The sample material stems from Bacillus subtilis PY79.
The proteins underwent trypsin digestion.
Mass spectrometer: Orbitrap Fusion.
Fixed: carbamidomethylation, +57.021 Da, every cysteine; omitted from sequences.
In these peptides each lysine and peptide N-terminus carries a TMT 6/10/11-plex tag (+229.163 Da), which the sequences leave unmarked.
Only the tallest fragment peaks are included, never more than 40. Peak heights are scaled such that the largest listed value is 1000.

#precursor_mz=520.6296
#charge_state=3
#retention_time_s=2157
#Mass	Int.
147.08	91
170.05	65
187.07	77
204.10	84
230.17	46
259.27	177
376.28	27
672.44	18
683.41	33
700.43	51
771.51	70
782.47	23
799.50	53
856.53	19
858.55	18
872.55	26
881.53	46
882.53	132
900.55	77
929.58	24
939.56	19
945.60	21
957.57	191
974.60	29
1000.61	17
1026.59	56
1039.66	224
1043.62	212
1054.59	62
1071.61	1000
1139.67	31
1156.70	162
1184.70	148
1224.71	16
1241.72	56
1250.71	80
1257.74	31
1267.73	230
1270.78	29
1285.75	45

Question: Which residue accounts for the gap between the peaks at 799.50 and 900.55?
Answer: The match is threonine (T): gap 101.05, residue mass 101.05.

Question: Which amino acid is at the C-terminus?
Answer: It is glutamine (Q).

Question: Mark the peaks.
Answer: 147.08 [y1], 204.10 [y2], 700.43 [b4], 799.50 [b5], 900.55 [b6], 957.57 [b7], 1071.61 [b8], 1184.70 [b9], 1285.75 [b10], 187.07 [y2-NH3], 683.41 [b4-NH3], 782.47 [b5-NH3], 882.53 [b6-H2O], 939.56 [b7-H2O], 1054.59 [b8-NH3], 1267.73 [b10-H2O], 672.44 [a4], 771.51 [a5], 872.55 [a6], 929.58 [a7], 1043.62 [a8], 1156.70 [a9], 230.17 [tag ion]

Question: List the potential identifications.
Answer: RVSQVTGNLTAGQ 0.99

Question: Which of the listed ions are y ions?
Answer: y1 and y2.

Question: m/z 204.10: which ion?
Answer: The ion y2 accounts for m/z 204.10: the last 2 residues (GQ), charge 1+.

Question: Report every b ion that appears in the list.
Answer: b4, b5, b6, b7, b8, b9 and b10.

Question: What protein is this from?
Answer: Uncharacterized protein YhcB (yhcB, P54586), residues 164 to 176.